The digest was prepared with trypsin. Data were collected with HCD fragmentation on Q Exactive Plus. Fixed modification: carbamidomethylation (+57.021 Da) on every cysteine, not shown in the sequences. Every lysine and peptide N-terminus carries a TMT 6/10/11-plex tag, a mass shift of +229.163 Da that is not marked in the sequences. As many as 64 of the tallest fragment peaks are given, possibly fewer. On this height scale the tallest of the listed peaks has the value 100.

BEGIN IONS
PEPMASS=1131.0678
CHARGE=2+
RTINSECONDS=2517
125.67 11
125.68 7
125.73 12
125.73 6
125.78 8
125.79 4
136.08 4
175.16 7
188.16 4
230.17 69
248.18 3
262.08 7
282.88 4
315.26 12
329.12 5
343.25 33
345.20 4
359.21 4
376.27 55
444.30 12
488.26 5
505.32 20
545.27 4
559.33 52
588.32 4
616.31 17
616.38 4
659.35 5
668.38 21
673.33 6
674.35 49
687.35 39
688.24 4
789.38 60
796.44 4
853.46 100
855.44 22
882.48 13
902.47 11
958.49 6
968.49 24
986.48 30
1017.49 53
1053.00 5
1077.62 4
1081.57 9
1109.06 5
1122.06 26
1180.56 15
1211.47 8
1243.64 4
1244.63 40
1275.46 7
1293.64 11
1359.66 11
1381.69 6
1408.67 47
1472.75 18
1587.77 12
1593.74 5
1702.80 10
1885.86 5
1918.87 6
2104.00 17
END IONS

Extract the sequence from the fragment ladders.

The neutral mass calculated from the precursor m/z 1131.0678 and charge 2+ is 2260.121 Da.

y ladder as read from the C-terminus, with water plus a proton (19.018) as the base:
y1 376.27: +357.25 = K(+229.16)
y2 505.32: +129.05 = E
y3 668.38: +163.06 = Y
y4 796.44: +128.06 = Q
y5 853.46: +57.02 = G
y6 968.49: +115.03 = D
y7 1081.57: +113.08 = L/I
y8 1244.63: +163.06 = Y
y9 1359.66: +115.03 = D
y10 1472.75: +113.09 = L/I
y11 1587.77: +115.02 = D
y12 1702.80: +115.03 = D
y14 1918.87: +216.07 = a gap consistent with D + T, or E + S
Difference between MH+ and the last y ion: 342.26 = L/I with the terminal +229.16

b-ion ladder, read starting at the N-terminus, from a single proton (1.007):
b1 343.25: +342.24 = L/I with the terminal +229.16
b2 444.30: +101.05 = T
b3 559.33: +115.03 = D
b4 674.35: +115.02 = D
b5 789.38: +115.03 = D
b6 902.47: +113.09 = L/I
b7 1017.49: +115.02 = D
b8 1180.56: +163.07 = Y
b9 1293.64: +113.08 = L/I
b10 1408.67: +115.03 = D
b12 1593.74: +185.07 = a gap consistent with A + N, or G + Q
b14 1885.86: +292.12 = a gap consistent with E + Y
Mass difference, last b ion to MH+ minus H2O: 357.26 = K(+229.16)

Match: LTDDDIDYIDGQYEK, calculated mass 2260.115 Da. Note that the steps do not separate L from I.

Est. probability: 99%
Peak assignments:
136.08,imm(Y)
230.17,intact tag
315.26,a1
343.25,b1
376.27,y1
444.30,b2
505.32,y2
559.33,b3
668.38,y3
674.35,b4
789.38,b5
796.44,y4
853.46,y5
902.47,b6
968.49,y6
1017.49,b7
1081.57,y7
1122.06,prec-H2O++
1180.56,b8
1244.63,y8
1293.64,b9
1359.66,y9
1408.67,b10
1472.75,y10
1587.77,y11
1593.74,b12
1702.80,y12
1885.86,b14
1918.87,y14